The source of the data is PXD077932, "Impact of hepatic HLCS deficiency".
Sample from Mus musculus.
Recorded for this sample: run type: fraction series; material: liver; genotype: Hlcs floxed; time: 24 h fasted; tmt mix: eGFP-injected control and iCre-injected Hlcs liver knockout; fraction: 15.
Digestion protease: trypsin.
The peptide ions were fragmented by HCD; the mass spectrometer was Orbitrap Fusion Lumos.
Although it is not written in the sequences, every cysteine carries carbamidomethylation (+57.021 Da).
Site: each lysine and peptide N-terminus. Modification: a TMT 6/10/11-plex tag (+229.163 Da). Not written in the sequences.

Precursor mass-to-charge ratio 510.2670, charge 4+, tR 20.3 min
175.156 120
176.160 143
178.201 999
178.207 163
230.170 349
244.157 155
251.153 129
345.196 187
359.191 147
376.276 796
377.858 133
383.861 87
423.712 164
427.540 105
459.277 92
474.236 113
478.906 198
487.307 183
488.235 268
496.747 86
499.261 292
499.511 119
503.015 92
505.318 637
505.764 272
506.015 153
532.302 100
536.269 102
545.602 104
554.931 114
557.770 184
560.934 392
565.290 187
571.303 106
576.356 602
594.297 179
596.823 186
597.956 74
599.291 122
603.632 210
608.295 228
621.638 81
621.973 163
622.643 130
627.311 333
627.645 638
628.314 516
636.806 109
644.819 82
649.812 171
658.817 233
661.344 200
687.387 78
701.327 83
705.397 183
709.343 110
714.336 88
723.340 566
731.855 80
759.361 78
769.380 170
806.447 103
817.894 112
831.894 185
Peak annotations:
y1+: 376.28
y2+: 505.32
y3+: 576.36
y4+: 705.40
y5+: 806.45
y7++: 532.30
y8++: 596.82
y9++: 661.34
y11++: 769.38
y12+++: 565.29
b1+: 345.20
b2++: 251.15
b4++: 359.19
b5++: 423.71
b6++: 488.24
b7+++: 377.86
b10++: 731.86
b12++: 831.89
b12+++: 554.93
y2-H2O+: 487.31
y2-H2O++: 244.16
y4-H2O+: 687.39
b3-NH3+: 571.30
b7-NH3++: 557.77
b8-NH3++: 608.30
b9-NH3++: 658.82
b10-NH3++: 723.34
p-H2O++++: 505.76
p-NH3++++: 506.02
intact tag: 230.17
Proposed peptides:
  DRSEEERTTEAEK (confidence 99%)
Elemental formula: C77[13C]8H142N22[15N]2O33
Calculated mass: 2037.0380 Da
Precursor error: +0.4 ppm
Share of listed intensity explained: 52%
Backbone bonds with an ion: 11 of 12
Source protein: Moesin (Msn, P26041)
Species: Mus musculus
Measured neutral mass: 2037.039 Da
Stretches of unproven order: S3-E4